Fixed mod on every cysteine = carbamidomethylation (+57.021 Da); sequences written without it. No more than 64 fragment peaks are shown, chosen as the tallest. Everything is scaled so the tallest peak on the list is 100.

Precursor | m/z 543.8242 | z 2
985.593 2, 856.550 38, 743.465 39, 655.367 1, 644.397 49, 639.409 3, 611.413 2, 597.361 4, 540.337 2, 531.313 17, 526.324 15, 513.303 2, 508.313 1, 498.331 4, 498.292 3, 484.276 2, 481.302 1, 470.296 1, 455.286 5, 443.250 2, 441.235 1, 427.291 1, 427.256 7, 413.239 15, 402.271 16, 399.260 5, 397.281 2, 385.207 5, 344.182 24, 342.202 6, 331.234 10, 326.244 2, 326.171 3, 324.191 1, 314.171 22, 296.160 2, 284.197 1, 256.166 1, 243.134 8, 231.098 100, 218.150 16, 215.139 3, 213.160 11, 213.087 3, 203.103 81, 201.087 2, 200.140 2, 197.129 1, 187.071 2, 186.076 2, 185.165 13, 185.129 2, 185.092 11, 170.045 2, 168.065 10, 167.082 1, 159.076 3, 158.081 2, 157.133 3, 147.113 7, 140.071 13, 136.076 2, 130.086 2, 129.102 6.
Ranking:
1) TELVLEAIAK | high
Modifications: none
Elemental formula: C49H87N11O16
Calculated mass: 1085.6332 Da
Precursor error: +0.6 ppm
Share of listed intensity explained: 84%
Bonds covered: 9 of 9
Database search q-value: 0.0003
Measured neutral mass: 1085.634 Da
Labelled peaks: y1-H2O at 129.102, y1-NH3 at 130.086, y1 at 147.113, internal-AI-CO at 157.133, internal-AI at 185.129, internal-LV-CO at 185.165, y2-H2O at 200.140, internal-EA at 201.087, a2 at 203.103, b2-H2O at 213.087, internal-LV at 213.160, internal-EL-CO at 215.139, y2 at 218.150, b2 at 231.098, internal-EL at 243.134, internal-AIA at 256.166, internal-LEA-H2O at 296.160, internal-LEA at 314.171, internal-ELV-H2O at 324.191, b3-H2O at 326.171, internal-LVL at 326.244, y3 at 331.234, internal-ELV at 342.202, b3 at 344.182, internal-EAIA at 385.207, y4 at 402.271, internal-VLEA at 413.239, internal-LEAI at 427.256, b4 at 443.250, internal-ELVL at 455.286, y5-H2O at 513.303, y5 at 531.313, y6 at 644.397, y7 at 743.465, y8 at 856.550, y9 at 985.593

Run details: Protease: trypsin. Fragmentation by HCD; spectra measured on Orbitrap Exploris 480.